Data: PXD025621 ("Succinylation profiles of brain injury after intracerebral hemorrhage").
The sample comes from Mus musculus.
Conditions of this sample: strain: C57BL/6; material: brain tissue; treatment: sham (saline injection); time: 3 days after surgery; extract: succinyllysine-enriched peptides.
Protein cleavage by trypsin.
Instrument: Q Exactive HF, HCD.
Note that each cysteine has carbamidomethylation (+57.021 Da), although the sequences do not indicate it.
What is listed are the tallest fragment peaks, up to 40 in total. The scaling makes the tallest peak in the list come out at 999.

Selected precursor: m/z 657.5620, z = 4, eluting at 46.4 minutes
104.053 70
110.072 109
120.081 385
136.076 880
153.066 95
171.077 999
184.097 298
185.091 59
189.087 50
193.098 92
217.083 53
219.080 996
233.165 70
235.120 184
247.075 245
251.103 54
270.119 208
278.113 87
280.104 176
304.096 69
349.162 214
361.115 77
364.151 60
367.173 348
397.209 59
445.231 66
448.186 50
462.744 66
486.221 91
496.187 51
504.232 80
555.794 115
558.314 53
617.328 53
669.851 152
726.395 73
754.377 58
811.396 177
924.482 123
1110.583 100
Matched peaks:
104.053 → immonium M
110.072 → immonium H
120.081 → immonium F
136.076 → immonium Y
171.077 → int(ST-H2O)
189.087 → int(ST)
217.083 → int(TD)
219.080 → a2
235.120 → int(HP)
247.075 → b2
251.103 → int(YS)
270.119 → y3
278.113 → int(GGY)
304.096 → b3
349.162 → y4-H2O
361.115 → b4
364.151 → int(TDF)
367.173 → y4
445.231 → int(GHLH)
462.744 → y9^2+
504.232 → y5
555.794 → y11^2+
669.851 → y12^2+
726.395 → y13^2+
754.377 → y7
811.396 → y8
924.482 → y9
1110.583 → y11
Suggested sequence: DMGGYSTTTDFIK[+100.0160]SVIGHLHPHGG
Match confidence: almost certain, 99%
Elemental formula: C115H171N31O38S
Matched intensity: 84%
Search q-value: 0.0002
From protein: Isocitrate dehydrogenase [NAD] subunit, mitochondrial (Idh3b, Q91VA7)
Location: 361-384
Species: Mus musculus
Order not shown by the fragments: D1-M2, Y5-F11, S14-V15, H18-L19, H22-G24